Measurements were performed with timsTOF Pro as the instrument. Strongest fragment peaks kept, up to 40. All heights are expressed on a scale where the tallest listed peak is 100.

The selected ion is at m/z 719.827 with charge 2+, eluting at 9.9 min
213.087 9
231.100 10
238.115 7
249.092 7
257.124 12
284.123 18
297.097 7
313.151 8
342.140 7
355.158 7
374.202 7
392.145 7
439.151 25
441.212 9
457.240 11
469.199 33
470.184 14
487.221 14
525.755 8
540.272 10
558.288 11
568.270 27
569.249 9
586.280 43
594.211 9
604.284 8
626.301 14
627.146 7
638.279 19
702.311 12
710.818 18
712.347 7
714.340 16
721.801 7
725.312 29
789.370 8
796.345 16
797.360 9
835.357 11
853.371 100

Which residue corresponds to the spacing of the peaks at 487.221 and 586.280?
The gap comes to 99.059. The residue that fits is valine (V), residue mass 99.068.

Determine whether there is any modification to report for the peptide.
Yes, list oxidation on M14.

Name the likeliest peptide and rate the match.
ETAANVGASAKSGM[+15.9949]E (confidence 99%)

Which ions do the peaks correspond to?
* 439.151 = y4
* 638.279 = y6
* 725.312 = y7
* 796.345 = y8
* 853.371 = y9
* 231.100 = b2
* 487.221 = b5
* 586.280 = b6
* 714.340 = b8
* 789.370 = y9-CH4SO
* 835.357 = y9-H2O
* 213.087 = b2-H2O
* 284.123 = b3-H2O
* 355.158 = b4-H2O
* 469.199 = b5-H2O
* 470.184 = b5-NH3
* 568.270 = b6-H2O
* 569.249 = b6-NH3
* 558.288 = a6
* 710.818 = precursor-H2O++
* 257.124 = AAN internal
* 374.202 = SAKS internal

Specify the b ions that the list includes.
b2, b5, b6 and b8.

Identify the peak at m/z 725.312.
The ion at m/z 725.312 is y7, corresponding to the last 7 residues (SAKSGME), charge 1+.

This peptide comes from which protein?
LEA 4 protein (LOC101506718, E7BSD7, Cicer arietinum), residues 13 to 27; the same sequence is also encoded elsewhere (other genes: 1).

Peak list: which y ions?
y4, y6, y7, y8 and y9.